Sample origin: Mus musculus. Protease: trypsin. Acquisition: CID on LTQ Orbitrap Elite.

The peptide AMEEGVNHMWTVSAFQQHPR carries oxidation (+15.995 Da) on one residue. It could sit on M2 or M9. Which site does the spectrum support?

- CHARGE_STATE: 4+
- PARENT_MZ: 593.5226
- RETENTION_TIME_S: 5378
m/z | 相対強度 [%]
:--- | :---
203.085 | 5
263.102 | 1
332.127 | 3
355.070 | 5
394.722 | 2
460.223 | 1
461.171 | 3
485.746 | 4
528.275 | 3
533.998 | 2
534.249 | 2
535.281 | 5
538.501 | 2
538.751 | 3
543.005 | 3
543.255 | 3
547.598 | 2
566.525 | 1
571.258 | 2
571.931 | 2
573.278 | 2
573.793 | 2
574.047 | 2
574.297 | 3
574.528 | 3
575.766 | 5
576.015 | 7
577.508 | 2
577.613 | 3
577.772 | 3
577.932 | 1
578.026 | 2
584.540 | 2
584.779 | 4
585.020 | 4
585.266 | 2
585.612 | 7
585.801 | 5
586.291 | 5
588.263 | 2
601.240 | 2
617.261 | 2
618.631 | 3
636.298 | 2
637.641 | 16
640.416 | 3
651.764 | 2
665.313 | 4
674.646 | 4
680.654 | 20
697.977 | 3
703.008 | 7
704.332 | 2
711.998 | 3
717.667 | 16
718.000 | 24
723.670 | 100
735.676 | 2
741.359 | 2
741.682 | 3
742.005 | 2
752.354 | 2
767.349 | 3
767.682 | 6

AMEEGVNHM[Oxidation]WTVSAFQQHPR, with M9 as the site. The evidence from y16(3+) at 637.641, y17(3+) at 680.654 and y18(3+) at 723.670 fits M9 and not M2.

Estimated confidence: 0.98
Annotation:
b2	203.085
b3	332.127
b4	461.171
y8(2+)	485.746
y9(2+)	535.281
y18(4+)	543.005
y18(4+) iso1	543.255
y13(3+)	547.598
y19(4+)	575.766
y19(4+) iso1	576.015
y14(3+)	585.612
y10(2+)	585.801
b10(2+)	601.240
b6	617.261
y15(3+)	618.631
y16(3+)	637.641
b11(2+)	651.764
y17(3+)	680.654
y18(3+)	723.670
y12(2+)	752.354
y19(3+)	767.349
y19(3+) iso1	767.682